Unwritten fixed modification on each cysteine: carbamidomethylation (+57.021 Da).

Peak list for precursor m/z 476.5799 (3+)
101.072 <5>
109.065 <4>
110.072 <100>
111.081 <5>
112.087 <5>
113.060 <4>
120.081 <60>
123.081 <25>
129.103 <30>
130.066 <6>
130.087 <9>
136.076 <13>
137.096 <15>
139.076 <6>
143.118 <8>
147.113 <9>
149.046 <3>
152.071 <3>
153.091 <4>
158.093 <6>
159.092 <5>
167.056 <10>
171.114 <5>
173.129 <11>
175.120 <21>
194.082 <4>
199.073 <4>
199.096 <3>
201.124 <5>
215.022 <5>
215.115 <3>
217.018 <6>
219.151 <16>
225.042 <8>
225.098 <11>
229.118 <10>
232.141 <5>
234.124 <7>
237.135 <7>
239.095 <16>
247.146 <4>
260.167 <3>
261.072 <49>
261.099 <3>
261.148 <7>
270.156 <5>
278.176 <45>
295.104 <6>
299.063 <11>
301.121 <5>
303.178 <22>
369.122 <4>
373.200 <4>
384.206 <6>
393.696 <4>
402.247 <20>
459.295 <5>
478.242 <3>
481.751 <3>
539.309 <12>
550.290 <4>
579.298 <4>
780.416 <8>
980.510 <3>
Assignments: 175.120 = y1 +R, 232.141 = y2 +G, 303.178 = y3 +A, 402.247 = y4 +V, 539.309 = y5 +H, 270.156 = y5^2+, 247.146 = b2 +FV, 384.206 = b3 +H, 158.093 = y1-NH3, 215.115 = y2-NH3, 780.416 = y8-CH4SO, 219.151 = a2, 110.072 = immonium H, 112.087 = immonium R-NH3, 120.081 = immonium F
Peptide call: FVHSLGTM(ox)HVAGR (confidence 99%)
Modified residues: oxidation on M8; Theoretical neutral mass: 1426.7140 Da; Explained intensity: 40%; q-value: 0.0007; Measured neutral mass: 1426.718 Da; Order taken from the database: F1-V2, S4-M8

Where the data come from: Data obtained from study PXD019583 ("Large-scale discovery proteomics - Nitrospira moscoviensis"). The sample was prepared from Nitrospira moscoviensis. Cleavage enzyme: trypsin. The spectra were recorded on Q Exactive.